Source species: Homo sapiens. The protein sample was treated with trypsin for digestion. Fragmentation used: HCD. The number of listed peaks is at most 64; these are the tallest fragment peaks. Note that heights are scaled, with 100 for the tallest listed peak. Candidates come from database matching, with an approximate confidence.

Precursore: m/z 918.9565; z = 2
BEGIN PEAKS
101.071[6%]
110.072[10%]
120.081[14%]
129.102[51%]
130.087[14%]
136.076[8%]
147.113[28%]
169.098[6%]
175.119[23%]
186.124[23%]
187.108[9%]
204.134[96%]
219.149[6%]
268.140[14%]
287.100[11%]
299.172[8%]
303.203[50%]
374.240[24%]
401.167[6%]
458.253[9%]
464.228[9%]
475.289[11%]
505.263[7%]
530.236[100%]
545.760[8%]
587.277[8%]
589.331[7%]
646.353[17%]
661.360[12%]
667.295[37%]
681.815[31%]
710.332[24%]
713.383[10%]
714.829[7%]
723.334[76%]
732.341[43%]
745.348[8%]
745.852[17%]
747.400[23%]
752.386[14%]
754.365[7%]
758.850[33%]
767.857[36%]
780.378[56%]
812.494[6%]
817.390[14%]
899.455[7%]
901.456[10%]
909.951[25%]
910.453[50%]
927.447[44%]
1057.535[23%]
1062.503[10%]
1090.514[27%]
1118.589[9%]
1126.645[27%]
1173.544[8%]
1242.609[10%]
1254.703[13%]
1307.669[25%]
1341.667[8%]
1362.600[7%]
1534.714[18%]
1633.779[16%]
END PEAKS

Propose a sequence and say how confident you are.
1. (pyro)-QRFDHIFYTGNTAVGK - confident

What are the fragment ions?
101.071 = imm(Q), 110.072 = imm(H), 120.081 = imm(F), 129.102 = y1-H2O, 130.087 = y1-NH3, 136.076 = imm(Y), 147.113 = y1, 186.124 = y2-H2O, 187.108 = y2-NH3, 204.134 = y2, 268.140 = b2, 303.203 = y3, 374.240 = y4, 475.289 = y5, 530.236 = b4, 545.760 = b8++, 587.277 = b9-H2O++, 589.331 = y6, 646.353 = y7, 667.295 = b5, 681.815 = b11++, 723.334 = b12-H2O++, 732.341 = b12++, 747.400 = y8, 752.386 = a6, 758.850 = b13-H2O++, 767.857 = b13++, 780.378 = b6, 817.390 = b14++, 899.455 = a7, 909.951 = precursor-H2O++, 910.453 = precursor-H2O++ iso1, 927.447 = b7, 1057.535 = y10, 1090.514 = b8, 1173.544 = b9-H2O, 1307.669 = y12, 1534.714 = b13, 1633.779 = b14

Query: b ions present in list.
b2, b4, b5, b6, b7, b8, b11, b12, b13 and b14.

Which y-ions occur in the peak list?
y1, y2, y3, y4, y5, y6, y7, y8, y10 and y12.

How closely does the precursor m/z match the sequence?
A theoretical m/z of 918.9550 puts the error at +1.6 ppm.